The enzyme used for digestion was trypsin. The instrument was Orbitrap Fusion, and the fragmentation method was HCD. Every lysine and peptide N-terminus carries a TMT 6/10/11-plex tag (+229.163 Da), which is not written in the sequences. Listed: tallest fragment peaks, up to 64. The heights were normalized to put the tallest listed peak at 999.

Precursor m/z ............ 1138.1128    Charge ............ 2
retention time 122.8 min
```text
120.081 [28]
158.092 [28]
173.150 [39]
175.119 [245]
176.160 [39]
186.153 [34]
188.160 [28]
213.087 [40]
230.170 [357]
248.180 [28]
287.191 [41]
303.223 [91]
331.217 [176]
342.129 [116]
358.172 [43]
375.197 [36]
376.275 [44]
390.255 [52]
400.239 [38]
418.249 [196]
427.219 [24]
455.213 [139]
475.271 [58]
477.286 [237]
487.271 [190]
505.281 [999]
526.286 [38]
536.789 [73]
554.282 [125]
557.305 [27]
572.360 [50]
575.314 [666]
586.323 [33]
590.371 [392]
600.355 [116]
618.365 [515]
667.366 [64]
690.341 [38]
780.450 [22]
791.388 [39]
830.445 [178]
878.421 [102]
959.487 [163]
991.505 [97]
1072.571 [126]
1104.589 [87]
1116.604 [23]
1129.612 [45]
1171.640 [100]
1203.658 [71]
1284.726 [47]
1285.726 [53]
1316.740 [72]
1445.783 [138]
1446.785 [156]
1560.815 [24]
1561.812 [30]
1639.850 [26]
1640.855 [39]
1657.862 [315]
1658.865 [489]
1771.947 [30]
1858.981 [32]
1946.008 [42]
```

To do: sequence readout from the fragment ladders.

The precursor has m/z 1138.1128 and charge 2+, which gives a neutral mass of 2274.211 Da.

Starting from water plus a proton (19.018), the y series reads from the C-terminus:
y1 175.119: +156.101 = R
y3 375.197: +200.078 = a mass that would fit A + E, or C + P
y5 575.314: +200.117 = a mass that would fit L/I + S, or T + V
y6 690.341: +115.027 = D
y7 791.388: +101.047 = T
y8 878.421: +87.033 = S
y9 991.505: +113.084 = L/I
y10 1104.589: +113.084 = L/I
y11 1203.658: +99.069 = V
y12 1316.740: +113.082 = L/I
y13 1445.783: +129.043 = E
y14 1560.815: +115.032 = D
y15 1657.862: +97.047 = P
Last y ion to MH+: 617.36 = residues left unassigned

b series, reading in from the N-terminus, initial value a proton (1.007):
b1 331.217: +330.210 = T with the terminal +229.16
b2 418.249: +87.032 = S
b3 505.281: +87.032 = S
b4 618.365: +113.084 = L/I
b6 830.445: +212.080 = a mass that would fit D + P
b7 959.487: +129.042 = E
b8 1072.571: +113.084 = L/I
b9 1171.640: +99.069 = V
b10 1284.726: +113.086 = L/I

What the steps support is TSSLPDELVLLSTD[gap 200.117][gap 200.078]R; they leave the rest open. L stands for leucine or isoleucine, which have the same mass.

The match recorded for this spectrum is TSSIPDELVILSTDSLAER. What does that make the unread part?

200.117 Da is SL, whose residues add up to 200.116.
200.078 Da is AE, whose residues add up to 200.080.
Total: 2274.216 Da calculated, 2274.211 Da from the precursor.

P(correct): 99%
Peaks accounted for:
- 158.092: y1-NH3
- 175.119: y1
- 213.087: internal PD
- 230.170: intact tag
- 303.223: a1
- 331.217: b1
- 342.129: internal PDE
- 358.172: y3-NH3
- 375.197: y3
- 390.255: a2
- 400.239: b2-H2O
- 418.249: b2
- 455.213: internal IPDE
- 477.286: a3
- 487.271: b3-H2O
- 505.281: b3
- 554.282: internal PDELV
- 557.305: y5-H2O
- 575.314: y5
- 590.371: a4
- 600.355: b4-H2O
- 618.365: b4
- 667.366: internal PDELVI
- 690.341: y6
- 791.388: y7
- 830.445: b6
- 878.421: y8
- 959.487: b7
- 991.505: y9
- 1072.571: b8
- 1104.589: y10
- 1171.640: b9
- 1203.658: y11
- 1284.726: b10
- 1285.726: b10 iso1
- 1316.740: y12
- 1445.783: y13
- 1446.785: y13 iso1
- 1560.815: y14
- 1561.812: y14 iso1
- 1639.850: y15-H2O
- 1640.855: y15-H2O iso1
- 1657.862: y15
- 1658.865: y15 iso1